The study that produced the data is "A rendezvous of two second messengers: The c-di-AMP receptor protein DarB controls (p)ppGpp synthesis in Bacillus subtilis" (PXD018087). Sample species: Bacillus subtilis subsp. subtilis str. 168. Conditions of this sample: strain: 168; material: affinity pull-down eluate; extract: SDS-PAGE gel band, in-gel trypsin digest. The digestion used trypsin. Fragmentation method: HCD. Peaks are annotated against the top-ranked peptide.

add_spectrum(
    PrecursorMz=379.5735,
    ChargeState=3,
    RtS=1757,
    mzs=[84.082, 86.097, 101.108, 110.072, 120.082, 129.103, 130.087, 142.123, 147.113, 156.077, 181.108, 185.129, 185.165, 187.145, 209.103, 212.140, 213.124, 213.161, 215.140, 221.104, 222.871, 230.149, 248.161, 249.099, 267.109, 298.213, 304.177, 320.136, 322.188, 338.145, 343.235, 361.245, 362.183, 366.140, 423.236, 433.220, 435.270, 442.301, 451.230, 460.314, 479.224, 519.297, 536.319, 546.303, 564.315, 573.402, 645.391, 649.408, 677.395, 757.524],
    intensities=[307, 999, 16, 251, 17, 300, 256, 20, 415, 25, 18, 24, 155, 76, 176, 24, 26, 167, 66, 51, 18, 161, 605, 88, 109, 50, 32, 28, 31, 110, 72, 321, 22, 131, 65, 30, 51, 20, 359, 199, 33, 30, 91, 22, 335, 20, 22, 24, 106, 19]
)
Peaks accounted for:
147.113 → y1 +K
248.161 → y2 +T
361.245 → y3 +L
460.314 → y4 +V
573.402 → y5 +L
757.524 → y7 +AL
451.230 → b4
564.315 → b5 +L
677.395 → b6 +L
129.103 → y1-H2O
130.087 → y1-NH3
230.149 → y2-H2O
343.235 → y3-H2O
442.301 → y4-H2O
362.183 → b3-H2O
433.220 → b4-H2O
546.303 → b5-H2O
215.140 → a2
423.236 → a4
536.319 → a5
649.408 → a6
181.108 → internal-HA-CO
185.129 → internal-AL
185.165 → internal-LV-CO
209.103 → internal-HA
213.161 → internal-LV
249.099 → internal-EH-H2O
267.109 → internal-EH
298.213 → internal-ALL
320.136 → internal-EHA-H2O
322.188 → internal-HAL
338.145 → internal-EHA
435.270 → internal-HALL
84.082 → immonium K-NH3
86.097 → immonium L/I
101.108 → immonium K
110.072 → immonium H
Leading candidate: LEHALLVLTK
P(correct): 99%
Other candidates: n/a
Calculated mass: 1135.6965 Da
Explained intensity: 92%
Backbone bonds with an ion: 7 of 9
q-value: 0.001
Protein match: Cyclic di-AMP receptor B (darB, O31698)
Protein's organism: Bacillus subtilis
Neutral mass: 1135.699 Da
Termini: one end was not made by the enzyme